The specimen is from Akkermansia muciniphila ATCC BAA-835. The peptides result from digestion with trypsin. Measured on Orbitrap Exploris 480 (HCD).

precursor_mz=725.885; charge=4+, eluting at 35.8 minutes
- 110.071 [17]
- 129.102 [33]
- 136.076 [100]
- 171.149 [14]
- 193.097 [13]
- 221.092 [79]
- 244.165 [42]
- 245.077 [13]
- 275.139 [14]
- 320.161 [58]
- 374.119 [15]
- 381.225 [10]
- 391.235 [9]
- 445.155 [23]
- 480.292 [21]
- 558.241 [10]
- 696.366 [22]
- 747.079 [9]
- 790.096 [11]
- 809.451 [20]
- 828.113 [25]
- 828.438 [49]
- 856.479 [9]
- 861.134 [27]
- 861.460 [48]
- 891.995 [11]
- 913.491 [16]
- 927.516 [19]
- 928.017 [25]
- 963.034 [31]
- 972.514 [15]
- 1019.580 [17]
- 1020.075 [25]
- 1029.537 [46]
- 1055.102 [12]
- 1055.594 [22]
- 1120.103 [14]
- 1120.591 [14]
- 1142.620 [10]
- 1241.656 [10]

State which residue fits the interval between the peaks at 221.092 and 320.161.
The gap amounts to 99.069; the matching residue is valine (V) at residue mass 99.068.

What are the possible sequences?
YGVVDEEALAAAKAAGKNIGYLTDVHPK, 99%

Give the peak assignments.
- 110.071: Imm-H
- 129.102: y1-H2O
- 136.076: Imm-Y
- 193.097: a2
- 221.092: b2
- 244.165: y2
- 245.077: int DE
- 320.161: b3
- 374.119: int DEE
- 381.225: y3
- 445.155: int DEEA
- 480.292: y4
- 696.366: y6
- 809.451: y7
- 856.479: y16++
- 861.134: y25+++
- 891.995: y17++
- 927.516: y18++
- 928.017: y18++ isotope
- 963.034: y19++
- 972.514: y8
- 1019.580: y20++
- 1020.075: y20++ isotope
- 1029.537: y9
- 1055.102: y21++
- 1142.620: y10
- 1241.656: y24++